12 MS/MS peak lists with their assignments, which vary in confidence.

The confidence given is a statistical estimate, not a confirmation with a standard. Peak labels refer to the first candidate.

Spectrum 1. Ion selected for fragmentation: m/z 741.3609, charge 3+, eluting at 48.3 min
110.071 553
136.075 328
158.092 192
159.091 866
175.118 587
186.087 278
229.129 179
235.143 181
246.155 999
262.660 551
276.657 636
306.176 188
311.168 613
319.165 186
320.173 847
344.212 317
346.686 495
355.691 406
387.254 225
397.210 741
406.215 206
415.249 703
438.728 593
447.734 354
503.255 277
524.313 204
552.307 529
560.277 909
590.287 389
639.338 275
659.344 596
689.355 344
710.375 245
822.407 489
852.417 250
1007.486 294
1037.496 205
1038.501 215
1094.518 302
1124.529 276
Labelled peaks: 175.118 y1, 246.155 y2, 503.255 y5, 590.287 y6, 689.355 y7, 852.417 y8, 1037.496 y10, 1124.529 y11, 344.212 b1, 415.249 b2, 552.307 b3, 276.657 b3++, 639.338 b4, 320.173 b4++, 710.375 b5, 355.691 b5++, 406.215 b6++, 158.092 y1-NH3, 229.129 y2-NH3, 311.168 b4-H2O++, 346.686 b5-H2O++, 397.210 b6-H2O++, 447.734 b7-H2O++, 387.254 a2, 524.313 a3, 186.087 internal-GQ, 110.071 Imm-H, 136.075 Imm-Y, 159.091 Imm-W, 1038.501 y10 isotope
Best candidate: (tmt)-NAHSATTWSGQYVSGAEAR (prob. 0.75)
Measured neutral mass: 2221.061 Da

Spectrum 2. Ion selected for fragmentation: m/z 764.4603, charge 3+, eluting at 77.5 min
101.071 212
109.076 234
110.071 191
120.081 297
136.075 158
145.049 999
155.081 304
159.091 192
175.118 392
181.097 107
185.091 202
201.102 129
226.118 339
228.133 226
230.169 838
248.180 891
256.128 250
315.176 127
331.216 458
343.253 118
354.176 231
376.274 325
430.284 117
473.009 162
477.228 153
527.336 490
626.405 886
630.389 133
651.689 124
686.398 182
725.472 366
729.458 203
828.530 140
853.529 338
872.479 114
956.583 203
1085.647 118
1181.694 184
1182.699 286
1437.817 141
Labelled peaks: 175.118 y1, 630.389 y5, 729.458 y6, 828.530 y7, 956.583 y8, 1181.694 y10, 331.216 b1, 527.336 b3, 626.405 b4, 725.472 b5, 853.529 b6, 256.128 internal-PGT, 354.176 internal-PQQ, 101.071 Imm-Q, 230.169 intact tag, 1182.699 y10 isotope
Best candidate: (tmt)-TPVVVQPGTPQQVVTQIIR via the M+2 peak (prob. 0.90)
Source protein: Bromodomain PHD finger transcription factor (Bptf, A2A654) | Measured neutral mass: 2290.359 Da (M+2 peak)

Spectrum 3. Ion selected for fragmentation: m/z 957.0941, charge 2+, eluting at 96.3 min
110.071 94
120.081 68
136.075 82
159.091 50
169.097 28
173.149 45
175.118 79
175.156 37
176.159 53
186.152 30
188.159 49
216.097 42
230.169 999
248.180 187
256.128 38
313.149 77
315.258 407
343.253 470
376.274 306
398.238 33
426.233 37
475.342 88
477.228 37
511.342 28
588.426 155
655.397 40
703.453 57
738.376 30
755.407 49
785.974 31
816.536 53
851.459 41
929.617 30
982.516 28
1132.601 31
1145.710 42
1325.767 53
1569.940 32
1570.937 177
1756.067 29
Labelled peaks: 376.274 y1, 475.342 y2, 588.426 y3, 703.453 y4, 816.536 y5, 929.617 y6, 343.253 b1, 511.342 b3, 655.397 b5, 315.258 a1, 169.097 internal-PA, 216.097 internal-ASG, 256.128 internal-PAS, 313.149 internal-PASG, 426.233 internal-PASGI, 230.169 intact tag
Best candidate: (tmt)-IPASGISQ(deam)ILDLVK(tmt) (prob. 0.65); or (tmt)-IPASGISQILDLVK(tmt) via the M+1 peak (prob. 0.20)
Source protein: DNA primase large subunit (Prim2, P33610) | Measured neutral mass: 1912.174 Da

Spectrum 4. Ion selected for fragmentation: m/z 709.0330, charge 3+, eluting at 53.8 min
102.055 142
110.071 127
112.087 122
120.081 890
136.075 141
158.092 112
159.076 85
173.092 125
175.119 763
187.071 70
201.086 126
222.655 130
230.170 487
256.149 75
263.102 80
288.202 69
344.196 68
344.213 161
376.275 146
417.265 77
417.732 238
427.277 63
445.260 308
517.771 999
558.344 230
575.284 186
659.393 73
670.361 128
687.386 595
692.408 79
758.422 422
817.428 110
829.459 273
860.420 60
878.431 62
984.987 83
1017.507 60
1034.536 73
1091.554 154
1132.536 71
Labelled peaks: 175.119 y1, 222.655 y3++, 687.386 y5, 344.196 y5++, 817.428 b5, 158.092 y1-NH3, 427.277 y3-NH3, 670.361 y5-NH3, 102.055 Imm-E, 112.087 Imm-R-NH3, 136.075 Imm-Y, 230.170 intact tag
Best candidate: (tmt)-LTEEN(deam)GTWYLDQIRR via the M+1 peak (prob. 0.25)
Measured neutral mass: 2124.077 Da (M+1 peak)

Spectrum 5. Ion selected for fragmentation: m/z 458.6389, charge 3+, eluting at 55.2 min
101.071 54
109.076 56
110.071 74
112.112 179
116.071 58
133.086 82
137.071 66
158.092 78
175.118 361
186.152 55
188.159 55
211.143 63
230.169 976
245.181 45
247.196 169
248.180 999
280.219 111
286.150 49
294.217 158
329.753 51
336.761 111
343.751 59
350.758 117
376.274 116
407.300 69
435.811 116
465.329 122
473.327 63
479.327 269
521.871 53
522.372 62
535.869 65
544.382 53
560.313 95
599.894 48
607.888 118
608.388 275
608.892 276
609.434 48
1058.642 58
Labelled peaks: 175.118 y1, 560.313 y5, 294.217 b1++, 350.758 b2++, 407.300 b3++, 435.811 b4++, 479.327 b5++, 535.869 b6++, 599.894 b7++, 158.092 y1-NH3, 286.150 y2-NH3, 101.071 Imm-Q, 230.169 intact tag
Best candidate: (tmt)-K(tmt)LLGSLQR via the M+1 peak (prob. 0.99)
Source protein: E3 ubiquitin-protein ligase TRIM8 (Trim8, Q99PJ2) | Measured neutral mass: 1372.895 Da (M+1 peak)

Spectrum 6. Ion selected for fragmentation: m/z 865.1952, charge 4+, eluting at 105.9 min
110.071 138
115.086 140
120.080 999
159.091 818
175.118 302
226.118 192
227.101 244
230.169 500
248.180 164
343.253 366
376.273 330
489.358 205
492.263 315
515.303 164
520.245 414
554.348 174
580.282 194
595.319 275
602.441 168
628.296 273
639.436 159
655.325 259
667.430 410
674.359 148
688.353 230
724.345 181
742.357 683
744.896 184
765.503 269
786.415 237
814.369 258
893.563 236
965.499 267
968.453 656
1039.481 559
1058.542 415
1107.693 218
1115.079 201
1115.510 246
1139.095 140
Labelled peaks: 175.118 y1, 628.296 y5, 814.369 y6, 1039.481 y8, 520.245 y8++, 965.499 y16++, 1058.542 y17++, 1115.079 y18++, 492.263 b2, 655.325 b3, 742.357 b4, 968.453 b6, 1115.510 b7, 724.345 b4-H2O, 226.118 internal-PQ, 227.101 internal-PE, 786.415 internal-PEFLLW, 110.071 Imm-H, 120.080 Imm-F, 159.091 Imm-W, 230.169 intact tag
Best candidate: (tmt)-FDYSPEFLLWALRPPGWLPQWHC(cam)GVR via the M+1 peak (prob. 0.90)
Source protein: Glycylpeptide N-tetradecanoyltransferase 1 (Nmt1, O70310) | Measured neutral mass: 3456.752 Da (M+1 peak)

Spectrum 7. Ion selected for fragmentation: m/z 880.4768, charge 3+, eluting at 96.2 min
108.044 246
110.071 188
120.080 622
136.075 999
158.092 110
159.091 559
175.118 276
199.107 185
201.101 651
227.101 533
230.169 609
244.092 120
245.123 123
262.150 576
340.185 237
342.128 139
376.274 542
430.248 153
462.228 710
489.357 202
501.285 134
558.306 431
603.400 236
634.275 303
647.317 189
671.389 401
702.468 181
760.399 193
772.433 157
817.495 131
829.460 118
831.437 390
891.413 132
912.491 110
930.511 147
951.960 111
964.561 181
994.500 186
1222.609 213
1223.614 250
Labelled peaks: 376.274 y1, 489.357 y2, 603.400 y3, 702.468 y4, 817.495 y5, 964.561 y6, 647.317 b5, 760.399 b6, 831.437 b7, 994.500 b8, 1222.609 b10, 340.185 internal-PEL, 342.128 internal-DPE, 120.080 Imm-F, 136.075 Imm-Y, 230.169 intact tag, 1223.614 b10 isotope
Best candidate: (tmt)-DSGGTLAYLDPELLFDVNLK(tmt) via the M+1 peak (prob. 0.99)
Source protein: Receptor-interacting serine/threonine-protein kinase 3 (Ripk3, Q9QZL0) | Measured neutral mass: 2638.409 Da (M+1 peak)

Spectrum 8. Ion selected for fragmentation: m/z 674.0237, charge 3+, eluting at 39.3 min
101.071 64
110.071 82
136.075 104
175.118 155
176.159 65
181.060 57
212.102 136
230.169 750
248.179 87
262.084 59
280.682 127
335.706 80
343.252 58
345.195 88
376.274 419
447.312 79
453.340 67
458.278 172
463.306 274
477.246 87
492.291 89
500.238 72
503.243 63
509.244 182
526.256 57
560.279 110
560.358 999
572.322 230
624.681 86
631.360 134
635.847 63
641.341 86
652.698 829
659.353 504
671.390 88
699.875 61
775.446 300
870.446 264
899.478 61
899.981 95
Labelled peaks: 376.274 y1, 463.306 y2, 560.358 y3, 280.682 y3++, 775.446 y5, 343.252 b1, 458.278 b2, 572.322 b3, 659.353 b4, 870.446 b6, 671.390 y4-NH3, 335.706 y4-H2O++, 641.341 b4-H2O, 631.360 a4, 212.102 internal-PN, 262.084 internal-NM(ox), 101.071 Imm-Q, 230.169 intact tag
Best candidate: (tmt)-LDNSPNM(ox)NISQPSK(tmt) via the M+1 peak (prob. 0.98)
Source protein: Nuclear receptor coactivator 3 (Ncoa3, O09000) | Measured neutral mass: 2019.049 Da (M+1 peak)

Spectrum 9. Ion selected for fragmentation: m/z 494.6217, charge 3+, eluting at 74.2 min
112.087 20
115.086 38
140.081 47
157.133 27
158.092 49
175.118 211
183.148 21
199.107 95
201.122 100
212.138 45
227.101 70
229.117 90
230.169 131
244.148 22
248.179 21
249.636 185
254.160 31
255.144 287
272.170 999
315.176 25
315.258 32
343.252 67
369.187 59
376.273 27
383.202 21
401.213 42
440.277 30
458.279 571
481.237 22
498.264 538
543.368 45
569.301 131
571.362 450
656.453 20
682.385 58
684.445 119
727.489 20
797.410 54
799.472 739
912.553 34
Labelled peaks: 175.118 y1, 272.170 y2, 401.213 y3, 498.264 y4, 249.636 y4++, 569.301 y5, 682.385 y6, 797.410 y7, 343.252 b1, 458.279 b2, 571.362 b3, 684.445 b4, 799.472 b5, 912.553 b6, 158.092 y1-NH3, 254.160 y2-H2O, 255.144 y2-NH3, 383.202 y3-H2O, 481.237 y4-NH3, 315.258 a1, 543.368 a3, 656.453 a4, 199.107 internal-PE-CO, 201.122 internal-DL-CO, 227.101 internal-PE, 229.117 internal-DL, 112.087 Imm-R-NH3, 230.169 intact tag
Best candidate: (tmt)-LDLLDLAPEPR via the M+1 peak (prob. 0.99)
Source protein: Beta-1,4 N-acetylgalactosaminyltransferase 1 (B4galnt1, Q09200) | Measured neutral mass: 1480.843 Da (M+1 peak)

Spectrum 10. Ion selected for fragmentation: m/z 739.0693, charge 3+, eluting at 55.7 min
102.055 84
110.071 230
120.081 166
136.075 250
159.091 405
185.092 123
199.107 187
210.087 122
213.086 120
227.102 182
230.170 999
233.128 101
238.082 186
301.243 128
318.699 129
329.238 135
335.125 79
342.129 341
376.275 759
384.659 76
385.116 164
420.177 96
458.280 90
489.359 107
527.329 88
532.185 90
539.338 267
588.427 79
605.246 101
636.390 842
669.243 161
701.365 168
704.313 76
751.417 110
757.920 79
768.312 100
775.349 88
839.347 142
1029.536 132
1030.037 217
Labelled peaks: 376.275 y1, 757.920 y12++, 329.238 b1, 458.280 b2, 701.365 b5, 301.243 a1, 102.055 Imm-E, 136.075 Imm-Y, 230.170 intact tag
Best candidate: (tmt)-VEAGDVIYIEANSGAVK(tmt) with a sodium ion in place of a proton (+21.982 Da); the site is not settled (prob. 0.35)
Measured neutral mass: 2214.186 Da

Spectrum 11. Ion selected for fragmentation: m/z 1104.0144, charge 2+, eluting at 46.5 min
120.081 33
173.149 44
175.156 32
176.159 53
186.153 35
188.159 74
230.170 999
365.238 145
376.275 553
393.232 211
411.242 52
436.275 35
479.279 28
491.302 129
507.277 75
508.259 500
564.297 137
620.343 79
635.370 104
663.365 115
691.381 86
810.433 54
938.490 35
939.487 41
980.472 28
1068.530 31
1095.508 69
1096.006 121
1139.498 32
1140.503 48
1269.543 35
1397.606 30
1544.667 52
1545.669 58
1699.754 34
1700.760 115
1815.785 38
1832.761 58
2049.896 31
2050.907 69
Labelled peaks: 376.275 y1, 491.302 y2, 620.343 y3, 691.381 y4, 1139.498 y7, 1699.754 y12, 393.232 b1, 507.277 b2, 564.297 b3, 663.365 b4, 810.433 b5, 938.490 b6, 365.238 a1, 479.279 a2, 635.370 a4, 120.081 Imm-F, 230.170 intact tag, 939.487 b6 isotope, 1140.503 y7 isotope, 1700.760 y12 isotope
Best candidate: (tmt)-YNGVFQEC(cam)C(cam)QAEDK(tmt) via the M+1 peak (prob. 0.55); or (tmt)-YNGVFQ(deam)EC(cam)C(cam)QAEDK(tmt) (prob. 0.20); or (tmt)-YNGVFQEC(cam)C(cam)Q(deam)AEDK(tmt) (prob. 0.10)
Source protein: Albumin (ALB, P02769) | Measured neutral mass: 2206.014 Da (M+1 peak)

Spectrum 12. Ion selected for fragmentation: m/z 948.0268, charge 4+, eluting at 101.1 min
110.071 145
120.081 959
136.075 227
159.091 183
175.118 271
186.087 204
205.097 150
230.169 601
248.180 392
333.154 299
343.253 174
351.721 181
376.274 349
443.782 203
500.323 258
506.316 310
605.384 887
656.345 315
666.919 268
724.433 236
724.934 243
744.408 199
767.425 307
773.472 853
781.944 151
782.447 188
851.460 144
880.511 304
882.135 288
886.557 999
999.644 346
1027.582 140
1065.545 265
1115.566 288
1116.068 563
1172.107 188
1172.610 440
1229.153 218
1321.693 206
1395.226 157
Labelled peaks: 175.118 y1, 666.919 y8++, 724.433 y9++, 781.944 y10++, 1115.566 y16++, 1172.107 y17++, 343.253 b1, 506.316 b2, 605.384 b3, 773.472 b5, 886.557 b6, 999.644 b7, 186.087 internal-GQ, 205.097 internal-FG, 333.154 internal-FGQ, 120.081 Imm-F, 136.075 Imm-Y, 230.169 intact tag, 724.934 y9++ isotope, 782.447 y10++ isotope, 1116.068 y16++ isotope, 1172.610 y17++ isotope
Best candidate: (tmt)-IYVPALIFGQLLTSSNYDDDEK(tmt)K(tmt)VTGGR via the M+2 peak (prob. 0.80); or (tmt)-IYVPALIFGQLLTSSN(deam)YDDDEK(tmt)K(tmt)VTGGR via the M+1 peak (prob. 0.05)
Source protein: DNA topoisomerase 2-alpha (Top2a, Q01320) | Measured neutral mass: 3788.078 Da (M+2 peak)

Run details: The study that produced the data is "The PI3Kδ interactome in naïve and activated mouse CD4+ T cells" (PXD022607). Organism: Mus musculus. The protease used was trypsin. Spectra were acquired by HCD fragmentation; the instrument was Q Exactive Plus.